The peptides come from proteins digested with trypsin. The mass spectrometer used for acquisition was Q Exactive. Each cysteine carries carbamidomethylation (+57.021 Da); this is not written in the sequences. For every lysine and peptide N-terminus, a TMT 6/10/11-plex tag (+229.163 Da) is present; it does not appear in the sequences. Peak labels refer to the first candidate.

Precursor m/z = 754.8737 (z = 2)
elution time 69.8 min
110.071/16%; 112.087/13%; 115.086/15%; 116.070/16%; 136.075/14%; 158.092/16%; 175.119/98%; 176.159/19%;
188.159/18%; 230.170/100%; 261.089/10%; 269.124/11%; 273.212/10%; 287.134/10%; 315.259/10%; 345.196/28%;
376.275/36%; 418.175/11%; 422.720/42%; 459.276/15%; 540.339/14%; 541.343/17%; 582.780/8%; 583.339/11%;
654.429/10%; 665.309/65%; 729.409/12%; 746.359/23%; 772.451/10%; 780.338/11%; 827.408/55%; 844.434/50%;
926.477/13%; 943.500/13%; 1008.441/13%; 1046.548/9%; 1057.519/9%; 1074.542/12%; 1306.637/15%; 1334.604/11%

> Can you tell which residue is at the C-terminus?
R (arginine).

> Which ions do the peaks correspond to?
175.119 -> y1, 665.309 -> y5, 780.338 -> y6, 1008.441 -> y8, 582.780 -> y9++, 345.196 -> b1, 729.409 -> b4, 844.434 -> b5, 422.720 -> b5++, 943.500 -> b6, 1074.542 -> b7, 158.092 -> y1-NH3, 287.134 -> y2-NH3, 418.175 -> y3-NH3, 583.339 -> b3-NH3, 827.408 -> b5-NH3, 926.477 -> b6-NH3, 1057.519 -> b7-NH3, 1046.548 -> a7, 746.359 -> prec-NH3++, 261.089 -> int ME, 112.087 -> imm. R-NH3, 230.170 -> cleaved tag

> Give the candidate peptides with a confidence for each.
1. DRVEDVMMER: confident, 99%

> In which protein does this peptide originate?
Laminin subunit beta-1 (LAMB1, P07942), residues 1354 to 1363.

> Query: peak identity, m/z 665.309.
The signal at m/z 665.309 corresponds to y5, namely the last 5 residues (VMMER), charge 1+.

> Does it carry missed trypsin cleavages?
The number of missed sites is 1: after R2.